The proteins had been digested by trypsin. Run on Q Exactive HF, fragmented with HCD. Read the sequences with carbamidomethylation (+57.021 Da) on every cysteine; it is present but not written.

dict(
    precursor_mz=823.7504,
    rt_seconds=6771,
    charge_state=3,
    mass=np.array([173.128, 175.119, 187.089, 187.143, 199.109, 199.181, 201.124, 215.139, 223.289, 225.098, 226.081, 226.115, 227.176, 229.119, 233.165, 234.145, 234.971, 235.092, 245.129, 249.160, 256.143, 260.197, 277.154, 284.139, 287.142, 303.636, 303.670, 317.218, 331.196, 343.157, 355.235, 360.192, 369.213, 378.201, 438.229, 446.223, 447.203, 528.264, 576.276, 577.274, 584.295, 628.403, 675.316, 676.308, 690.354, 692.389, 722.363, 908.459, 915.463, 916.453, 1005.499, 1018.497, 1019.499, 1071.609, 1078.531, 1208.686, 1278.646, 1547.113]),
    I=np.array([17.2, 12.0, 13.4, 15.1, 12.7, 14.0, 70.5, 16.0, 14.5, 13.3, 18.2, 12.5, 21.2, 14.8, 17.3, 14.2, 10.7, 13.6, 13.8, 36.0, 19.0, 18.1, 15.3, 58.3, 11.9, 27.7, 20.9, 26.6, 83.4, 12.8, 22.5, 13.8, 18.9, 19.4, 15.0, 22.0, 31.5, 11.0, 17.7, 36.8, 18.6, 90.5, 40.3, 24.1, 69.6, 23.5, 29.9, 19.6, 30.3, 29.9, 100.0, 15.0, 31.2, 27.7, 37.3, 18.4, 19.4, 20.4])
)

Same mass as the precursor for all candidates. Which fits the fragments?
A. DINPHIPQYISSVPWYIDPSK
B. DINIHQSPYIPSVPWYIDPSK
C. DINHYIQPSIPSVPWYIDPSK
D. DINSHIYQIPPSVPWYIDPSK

DINPHIPQYISSVPWYIDPSK, choice A. The b and y ion matches total 13 for A, 9 for B, 9 for C and 9 for D.

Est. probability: 0.99
Ion assignments:
| m/z | ion |
|---|---|
| 201.124 | a2 |
| 229.119 | b2 |
| 234.145 | y2 |
| 331.196 | y3 |
| 343.157 | b3 |
| 446.223 | y4 |
| 447.203 | PWY internal |
| 577.274 | b5 |
| 675.316 | PWYID internal |
| 690.354 | b6 |
| 722.363 | y6 |
| 908.459 | y7 |
| 915.463 | b8 |
| 1005.499 | y8 |
| 1078.531 | b9 |
| 1278.646 | b11 |